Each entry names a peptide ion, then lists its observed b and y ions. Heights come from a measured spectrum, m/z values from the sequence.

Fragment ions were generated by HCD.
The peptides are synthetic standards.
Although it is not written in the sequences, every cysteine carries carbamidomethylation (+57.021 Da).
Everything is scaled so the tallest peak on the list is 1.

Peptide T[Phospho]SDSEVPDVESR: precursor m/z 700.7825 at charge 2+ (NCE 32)
m/z: 175.119; i: 0.02; label: y(1)
m/z: 262.151; i: 0.08; label: y(2)
m/z: 351.674; i: 0.03; label: y(6)++
m/z: 391.194; i: 0.04; label: y(3)
m/z: 490.262; i: 0.14; label: y(4)
m/z: 605.289; i: 0.03; label: y(5)
m/z: 702.342; i: 1.00; label: y(6)
m/z: 801.410; i: 0.26; label: y(7)
m/z: 930.453; i: 0.10; label: y(8)
m/z: 1017.485; i: 0.44; label: y(9)
m/z: 1132.512; i: 0.05; label: y(10)
m/z: 1219.544; i: 0.06; label: y(11)

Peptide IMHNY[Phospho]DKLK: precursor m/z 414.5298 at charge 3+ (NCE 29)
m/z: 147.113; i: 0.30; label: y(1)
m/z: 245.132; i: 0.03; label: b(2)
m/z: 260.197; i: 0.16; label: y(2)
m/z: 382.191; i: 0.05; label: b(3)
m/z: 388.292; i: 0.17; label: y(3)
m/z: 430.699; i: 0.03; label: y(6)++
m/z: 491.696; i: 0.06; label: b(7)++
m/z: 499.229; i: 1.00; label: y(7)++
m/z: 503.319; i: 0.05; label: y(4)
m/z: 564.749; i: 0.75; label: y(8)++
m/z: 739.263; i: 0.05; label: b(5)
m/z: 746.348; i: 0.14; label: y(5)
m/z: 854.290; i: 0.06; label: b(6)
m/z: 860.391; i: 0.63; label: y(6)
m/z: 982.385; i: 0.06; label: b(7)
m/z: 997.450; i: 0.09; label: y(7)

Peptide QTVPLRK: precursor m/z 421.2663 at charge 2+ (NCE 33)
m/z: 147.113; i: 0.05; label: y(1)
m/z: 230.114; i: 0.06; label: b(2)
m/z: 257.179; i: 0.25; label: y(4)++
m/z: 303.214; i: 0.04; label: y(2)
m/z: 329.182; i: 0.01; label: b(3)
m/z: 348.214; i: 0.21; label: b(6)++
m/z: 416.298; i: 0.09; label: y(3)
m/z: 513.351; i: 1.00; label: y(4)
m/z: 612.419; i: 0.25; label: y(5)
m/z: 713.467; i: 0.09; label: y(6)

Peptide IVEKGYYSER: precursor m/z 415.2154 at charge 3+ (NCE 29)
m/z: 175.119; i: 0.13; label: y(1)
m/z: 213.160; i: 0.08; label: b(2)
m/z: 304.162; i: 0.06; label: y(2)
m/z: 391.194; i: 0.30; label: y(3)
m/z: 451.722; i: 0.49; label: y(7)++
m/z: 516.243; i: 0.13; label: y(8)++
m/z: 554.257; i: 0.33; label: y(4)
m/z: 565.777; i: 0.21; label: y(9)++
m/z: 690.382; i: 0.01; label: b(6)
m/z: 717.320; i: 0.15; label: y(5)
m/z: 774.342; i: 1.00; label: y(6)
m/z: 902.437; i: 0.24; label: y(7)
m/z: 1031.479; i: 0.05; label: y(8)

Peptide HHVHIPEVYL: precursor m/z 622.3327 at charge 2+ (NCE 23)
m/z: 132.102; i: 0.03; label: y(1)
m/z: 275.125; i: 0.08; label: b(2)
m/z: 295.165; i: 0.42; label: y(2)
m/z: 312.672; i: 0.02; label: b(5)++
m/z: 374.194; i: 0.03; label: b(3)
m/z: 394.234; i: 0.02; label: y(3)
m/z: 425.720; i: 0.27; label: b(7)++
m/z: 475.254; i: 1.00; label: b(8)++
m/z: 511.252; i: 0.08; label: b(4)
m/z: 523.276; i: 0.02; label: y(4)
m/z: 553.803; i: 0.04; label: y(9)++
m/z: 556.785; i: 0.70; label: b(9)++
m/z: 620.329; i: 0.44; label: y(5)
m/z: 624.336; i: 0.67; label: b(5)
m/z: 733.413; i: 0.04; label: y(6)
m/z: 850.432; i: 0.11; label: b(7)
m/z: 870.472; i: 0.03; label: y(7)
m/z: 949.500; i: 0.47; label: b(8)
m/z: 969.540; i: 0.05; label: y(8)
m/z: 1106.599; i: 0.03; label: y(9)
m/z: 1112.564; i: 0.05; label: b(9)

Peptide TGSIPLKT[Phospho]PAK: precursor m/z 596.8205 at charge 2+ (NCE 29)
m/z: 147.113; i: 0.13; label: y(1)
m/z: 159.076; i: 0.08; label: b(2)
m/z: 218.150; i: 0.05; label: y(2)
m/z: 246.108; i: 0.39; label: b(3)
m/z: 315.203; i: 0.13; label: y(3)
m/z: 359.193; i: 0.07; label: b(4)
m/z: 417.728; i: 0.21; label: y(7)++
m/z: 474.270; i: 0.04; label: y(8)++
m/z: 517.786; i: 0.03; label: y(9)++
m/z: 546.297; i: 0.03; label: y(10)++
m/z: 624.312; i: 0.04; label: y(5)
m/z: 697.424; i: 0.03; label: b(7)
m/z: 834.448; i: 1.00; label: y(7)
m/z: 1034.565; i: 0.02; label: y(9)

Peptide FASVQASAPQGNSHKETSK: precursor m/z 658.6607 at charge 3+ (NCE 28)
m/z: 147.113; i: 0.01; label: y(1)
m/z: 219.113; i: 0.37; label: b(2)
m/z: 234.145; i: 0.02; label: y(2)
m/z: 306.145; i: 0.26; label: b(3)
m/z: 335.193; i: 0.04; label: y(3)
m/z: 405.213; i: 0.06; label: b(4)
m/z: 464.235; i: 0.04; label: y(4)
m/z: 533.272; i: 0.05; label: b(5)
m/z: 592.330; i: 0.02; label: y(5)
m/z: 604.309; i: 0.03; label: b(6)
m/z: 606.802; i: 0.53; label: y(11)++
m/z: 642.321; i: 0.22; label: y(12)++
m/z: 685.837; i: 0.62; label: y(13)++
m/z: 721.355; i: 1.00; label: y(14)++
m/z: 729.389; i: 0.02; label: y(6)
m/z: 762.378; i: 0.02; label: b(8)
m/z: 785.384; i: 0.90; label: y(15)++
m/z: 816.421; i: 0.02; label: y(7)
m/z: 834.919; i: 0.31; label: y(16)++
m/z: 878.435; i: 0.77; label: y(17)++
m/z: 913.953; i: 0.14; label: y(18)++
m/z: 987.489; i: 0.05; label: b(10)
m/z: 1212.597; i: 0.15; label: y(11)
m/z: 1283.634; i: 0.02; label: y(12)
m/z: 1370.666; i: 0.02; label: y(13)
m/z: 1441.703; i: 0.01; label: y(14)